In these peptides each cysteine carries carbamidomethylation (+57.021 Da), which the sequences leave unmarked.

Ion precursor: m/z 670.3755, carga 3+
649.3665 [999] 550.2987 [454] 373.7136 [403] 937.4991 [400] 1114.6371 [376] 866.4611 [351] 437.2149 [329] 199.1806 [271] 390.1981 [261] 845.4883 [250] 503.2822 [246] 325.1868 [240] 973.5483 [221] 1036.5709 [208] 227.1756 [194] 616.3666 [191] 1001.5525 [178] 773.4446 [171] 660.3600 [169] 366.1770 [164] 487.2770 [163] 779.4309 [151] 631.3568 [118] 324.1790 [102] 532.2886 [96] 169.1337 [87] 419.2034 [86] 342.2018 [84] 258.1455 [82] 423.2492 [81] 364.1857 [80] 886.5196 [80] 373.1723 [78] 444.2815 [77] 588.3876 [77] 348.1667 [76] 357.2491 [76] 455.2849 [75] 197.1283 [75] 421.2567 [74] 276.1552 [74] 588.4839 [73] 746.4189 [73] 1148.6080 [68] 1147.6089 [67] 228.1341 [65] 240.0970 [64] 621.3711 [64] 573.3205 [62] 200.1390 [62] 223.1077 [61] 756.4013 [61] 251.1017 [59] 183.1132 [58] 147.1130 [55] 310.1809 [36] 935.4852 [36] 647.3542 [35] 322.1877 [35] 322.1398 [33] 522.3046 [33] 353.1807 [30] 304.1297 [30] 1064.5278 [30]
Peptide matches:
1) EVHAIVPVQVASYLLNEK [0.99]
Modifications: none
Theoretical neutral mass: 2008.0993 Da
Precursor error: +2.7 ppm
Bonds covered: 15 of 17
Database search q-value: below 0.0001
Stretches of unproven order: E1-H3
Fragment annotation:
147.1130 y1
169.1337 int VP-CO
197.1283 int VP
199.1806 int LL-CO
200.1390 int VQ-CO
223.1077 int SY-CO
227.1756 int LL
228.1341 int VQ
251.1017 int SY
258.1455 y2-H2O
276.1552 y2
304.1297 int ASY-H2O
322.1398 int ASY
322.1877 int HAI
325.1868 b6++
348.1667 b3-H2O
364.1857 int SYL
366.1770 b3
373.1723 y3-NH3
373.7136 b7++
390.1981 y3
419.2034 b4-H2O
421.2567 int VHAI
423.2492 b8++
437.2149 b4
487.2770 b9++
503.2822 y4
522.3046 a5
532.2886 b5-H2O
550.2987 b5
616.3666 y5
621.3711 a6
631.3568 b6-H2O
649.3665 b6
746.4189 b7
779.4309 y6
845.4883 b8
866.4611 y7
937.4991 y8
973.5483 b9
1036.5709 y9
1147.6089 y10-NH3
1148.6080 y10-NH3 isotope

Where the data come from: Proteins were proteolysed with trypsin. Acquisition: HCD on Q Exactive HF.